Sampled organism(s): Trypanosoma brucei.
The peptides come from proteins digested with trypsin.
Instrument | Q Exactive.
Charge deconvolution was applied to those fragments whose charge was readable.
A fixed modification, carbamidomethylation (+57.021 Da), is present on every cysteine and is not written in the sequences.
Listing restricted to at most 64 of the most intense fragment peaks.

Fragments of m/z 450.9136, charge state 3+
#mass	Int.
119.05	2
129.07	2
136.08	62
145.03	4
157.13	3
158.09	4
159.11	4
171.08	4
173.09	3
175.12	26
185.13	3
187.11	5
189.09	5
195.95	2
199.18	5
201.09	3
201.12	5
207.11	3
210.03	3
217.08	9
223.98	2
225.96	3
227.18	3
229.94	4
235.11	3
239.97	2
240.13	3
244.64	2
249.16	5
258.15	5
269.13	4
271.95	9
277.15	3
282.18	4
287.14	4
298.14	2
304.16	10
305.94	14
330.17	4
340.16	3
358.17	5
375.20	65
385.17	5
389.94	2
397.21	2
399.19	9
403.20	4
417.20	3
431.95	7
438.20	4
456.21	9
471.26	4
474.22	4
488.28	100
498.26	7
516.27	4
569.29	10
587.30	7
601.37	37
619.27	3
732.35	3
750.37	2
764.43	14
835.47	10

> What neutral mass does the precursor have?
A neutral mass of 1349.719 Da follows from (m/z − 1.00728) × 3.

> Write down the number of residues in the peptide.
12 residues.

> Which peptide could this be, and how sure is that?
TDISVAYLLAER, probability 99%

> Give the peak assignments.
imm(Y) 136.08
LA-CO internal 157.13
y1-NH3 158.09
SV-CO internal 159.11
AE-CO internal 173.09
y1 175.12
LA internal 185.13
SV internal 187.11
a2 189.09
LL-CO internal 199.18
AE internal 201.09
IS internal 201.12
AY-CO internal 207.11
b2 217.08
LL internal 227.18
AY internal 235.11
SVA-H2O internal 240.13
y4++ 244.64
YL-CO internal 249.16
SVA internal 258.15
YL internal 277.15
y2-NH3 287.14
y2 304.16
b3 330.17
y3-NH3 358.17
y3 375.20
b4-H2O 399.19
b4 417.20
y4-NH3 471.26
y4 488.28
b5-H2O 498.26
b5 516.27
b6-H2O 569.29
b6 587.30
y5 601.37
b7-H2O 732.35
b7 750.37
y6 764.43
y7 835.47

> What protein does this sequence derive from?
Sodium stibogluconate resistance protein (Tb07.27E10.660, Q57ZF5), residues 130 to 141.

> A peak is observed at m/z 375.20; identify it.
Identity of m/z 375.20: y3 - the last 3 residues (AER), charge 1+.

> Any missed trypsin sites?
It has none.